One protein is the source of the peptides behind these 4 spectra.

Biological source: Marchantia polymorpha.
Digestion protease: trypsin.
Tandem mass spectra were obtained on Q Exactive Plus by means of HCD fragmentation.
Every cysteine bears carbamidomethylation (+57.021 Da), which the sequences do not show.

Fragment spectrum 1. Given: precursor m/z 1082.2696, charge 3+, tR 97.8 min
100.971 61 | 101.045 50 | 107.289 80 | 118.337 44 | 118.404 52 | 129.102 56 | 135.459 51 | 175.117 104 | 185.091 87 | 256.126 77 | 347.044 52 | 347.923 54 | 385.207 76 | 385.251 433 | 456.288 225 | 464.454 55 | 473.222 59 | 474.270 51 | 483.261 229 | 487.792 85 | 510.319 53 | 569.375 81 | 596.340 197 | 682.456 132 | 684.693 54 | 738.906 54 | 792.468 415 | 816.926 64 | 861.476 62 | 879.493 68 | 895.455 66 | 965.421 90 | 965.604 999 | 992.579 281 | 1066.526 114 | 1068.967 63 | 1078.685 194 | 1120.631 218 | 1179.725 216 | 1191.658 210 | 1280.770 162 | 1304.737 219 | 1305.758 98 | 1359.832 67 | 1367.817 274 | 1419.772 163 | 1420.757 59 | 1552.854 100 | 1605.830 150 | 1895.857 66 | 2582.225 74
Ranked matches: {"[Acetyl]-AAAARPLVSIQALDGESGGASTTLPSVLLAPIR": "99%"}
Peak labels: 175.117 = y1 | 185.091 = b2 | 256.126 = b3 | 385.251 = y3 | 456.288 = y4 | 483.261 = b5 | 487.792 = b10-H2O^2 | 569.375 = y5 | 596.340 = b12^2 | 682.456 = y6 | 738.906 = b15^2 | 792.468 = b8 | 861.476 = b9-H2O | 879.493 = b9 | 895.455 = b19-NH3^2 | 965.604 = y9 | 992.579 = b10 | 1078.685 = y10 | 1120.631 = b11 | 1179.725 = y11 | 1191.658 = b12 | 1280.770 = y12 | 1304.737 = b13 | 1367.817 = y13 | 1419.772 = b14 | 1605.830 = b16

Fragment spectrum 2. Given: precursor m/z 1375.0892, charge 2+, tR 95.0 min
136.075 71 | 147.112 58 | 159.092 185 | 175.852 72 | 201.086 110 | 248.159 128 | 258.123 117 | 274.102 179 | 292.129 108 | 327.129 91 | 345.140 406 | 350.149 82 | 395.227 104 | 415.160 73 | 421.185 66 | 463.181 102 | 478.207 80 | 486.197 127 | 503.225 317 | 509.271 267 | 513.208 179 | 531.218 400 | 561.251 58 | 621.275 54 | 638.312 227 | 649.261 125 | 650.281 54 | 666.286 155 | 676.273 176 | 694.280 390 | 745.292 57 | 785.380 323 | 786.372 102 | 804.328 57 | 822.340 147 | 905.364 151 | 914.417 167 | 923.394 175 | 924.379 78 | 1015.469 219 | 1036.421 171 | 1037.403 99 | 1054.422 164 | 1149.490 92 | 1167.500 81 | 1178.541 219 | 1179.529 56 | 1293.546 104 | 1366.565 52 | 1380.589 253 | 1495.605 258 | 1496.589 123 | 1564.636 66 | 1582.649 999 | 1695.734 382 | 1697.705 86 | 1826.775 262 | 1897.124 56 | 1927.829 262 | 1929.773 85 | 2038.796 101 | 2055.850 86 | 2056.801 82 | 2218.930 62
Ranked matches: {"SGEAWYQTMISDSDYTEFENFTK": "99%"}
Peak labels: 136.075 = imm(Y) | 147.112 = y1 | 159.092 = imm(W) | 201.086 = int. EA | 248.159 = y2 | 258.123 = int. AW | 274.102 = b3 | 292.129 = int. YQ | 327.129 = b4-H2O | 345.140 = b4 | 350.149 = int. WY | 395.227 = y3 | 421.185 = int. AWY | 478.207 = int. WYQ | 503.225 = a5 | 509.271 = y4 | 513.208 = b5-H2O | 531.218 = b5 | 638.312 = y5 | 666.286 = a6 | 676.273 = b6-H2O | 694.280 = b6 | 785.380 = y6 | 804.328 = b7-H2O | 822.340 = b7 | 905.364 = b8-H2O | 914.417 = y7 | 923.394 = b8 | 1015.469 = y8 | 1036.421 = b9-H2O | 1037.403 = b9-NH3 | 1054.422 = b9 | 1149.490 = b10-H2O | 1167.500 = b10 | 1178.541 = y9 | 1293.546 = y10 | 1366.565 = prec-NH3^2 | 1380.589 = y11 | 1495.605 = y12 | 1564.636 = y13-H2O | 1582.649 = y13 | 1695.734 = y14 | 1826.775 = y15 | 1927.829 = y16 | 2218.930 = y18

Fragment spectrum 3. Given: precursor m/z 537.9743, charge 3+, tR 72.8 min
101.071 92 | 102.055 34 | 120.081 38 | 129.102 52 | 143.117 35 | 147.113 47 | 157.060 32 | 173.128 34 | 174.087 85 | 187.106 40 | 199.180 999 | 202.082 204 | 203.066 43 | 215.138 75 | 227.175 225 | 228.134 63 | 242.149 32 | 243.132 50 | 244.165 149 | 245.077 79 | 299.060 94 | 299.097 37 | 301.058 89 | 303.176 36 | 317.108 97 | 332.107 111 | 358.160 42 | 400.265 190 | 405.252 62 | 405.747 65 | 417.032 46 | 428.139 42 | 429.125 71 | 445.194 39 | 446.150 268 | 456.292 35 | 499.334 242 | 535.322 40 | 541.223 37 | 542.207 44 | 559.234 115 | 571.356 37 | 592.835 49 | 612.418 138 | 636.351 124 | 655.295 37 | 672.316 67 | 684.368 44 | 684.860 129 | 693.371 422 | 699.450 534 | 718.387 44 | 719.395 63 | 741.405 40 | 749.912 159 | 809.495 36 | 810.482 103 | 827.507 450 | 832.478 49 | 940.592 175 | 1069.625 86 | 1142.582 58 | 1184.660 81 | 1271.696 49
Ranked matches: {"IINSDEIQSIVRPK": "99%"}
Peak labels: 101.071 = imm(Q) | 102.055 = imm(E) | 129.102 = y1-H2O | 147.113 = y1 | 174.087 = int. NS-CO | 199.180 = a2 | 202.082 = int. NS | 203.066 = int. SD | 215.138 = int. EI-CO | 227.175 = b2 | 228.134 = int. IN | 242.149 = int. IQ | 243.132 = int. EI | 244.165 = y2 | 245.077 = int. DE | 299.097 = int. NSD-H2O | 317.108 = int. NSD | 332.107 = int. SDE | 358.160 = int. DEI | 400.265 = y3 | 405.252 = y7-H2O^2 | 405.747 = y7-NH3^2 | 445.194 = int. SDEI | 446.150 = int. NSDE | 456.292 = int. SIVR | 499.334 = y4 | 535.322 = y9^2 | 592.835 = y10^2 | 612.418 = y5 | 636.351 = y11^2 | 655.295 = b6-NH3 | 672.316 = b6 | 684.368 = y12-H2O^2 | 684.860 = y12-NH3^2 | 693.371 = y12^2 | 699.450 = y6 | 741.405 = y13-NH3^2 | 749.912 = y13^2 | 809.495 = y7-H2O | 810.482 = y7-NH3 | 827.507 = y7 | 940.592 = y8 | 1069.625 = y9 | 1184.660 = y10 | 1271.696 = y11

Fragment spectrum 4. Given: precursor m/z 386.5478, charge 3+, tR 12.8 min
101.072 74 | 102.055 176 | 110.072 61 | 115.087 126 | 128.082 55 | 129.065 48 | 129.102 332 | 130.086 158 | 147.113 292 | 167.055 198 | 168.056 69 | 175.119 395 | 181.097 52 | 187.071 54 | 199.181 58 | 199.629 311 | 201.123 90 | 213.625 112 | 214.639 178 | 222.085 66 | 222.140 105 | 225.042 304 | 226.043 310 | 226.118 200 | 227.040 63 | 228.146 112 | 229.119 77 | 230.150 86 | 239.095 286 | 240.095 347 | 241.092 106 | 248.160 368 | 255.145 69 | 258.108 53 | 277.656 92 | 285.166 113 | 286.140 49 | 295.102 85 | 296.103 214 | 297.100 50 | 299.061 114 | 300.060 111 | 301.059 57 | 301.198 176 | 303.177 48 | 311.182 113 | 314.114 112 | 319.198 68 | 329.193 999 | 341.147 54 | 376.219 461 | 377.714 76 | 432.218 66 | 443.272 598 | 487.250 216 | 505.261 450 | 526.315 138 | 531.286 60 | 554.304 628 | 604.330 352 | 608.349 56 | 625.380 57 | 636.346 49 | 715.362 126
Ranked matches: {"RATPQVEGATK": "99%"}
Peak labels: 101.072 = imm(Q) | 102.055 = imm(E) | 129.065 = int. GA | 129.102 = y1-H2O | 130.086 = y1-NH3 | 147.113 = y1 | 187.071 = int. EG | 201.123 = int. VE-CO | 213.625 = b4^2 | 226.118 = int. PQ | 228.146 = b2 | 229.119 = int. VE | 230.150 = y2-H2O | 240.095 = int. EGA-H2O | 248.160 = y2 | 258.108 = int. EGA | 277.656 = b5^2 | 286.140 = int. VEG | 301.198 = a3 | 311.182 = b3-H2O | 319.198 = y3 | 329.193 = b3 | 376.219 = y4 | 487.250 = y5-H2O | 505.261 = y5 | 554.304 = b5 | 604.330 = y6 | 636.346 = b6-NH3 | 715.362 = y7-NH3

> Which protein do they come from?
Large ribosomal subunit protein uL4 C-terminal domain-containing protein (AXG93_2779s1090, A0A176W4M1).

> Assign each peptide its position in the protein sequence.
AAAARPLVSIQALDGESGGASTTLPSVLLAPIR (2-34), IINSDEIQSIVRPK (294-307), RATPQVEGATK (360-370), SGEAWYQTMISDSDYTEFENFTK (376-398).

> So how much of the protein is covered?
81/404 residues (20%).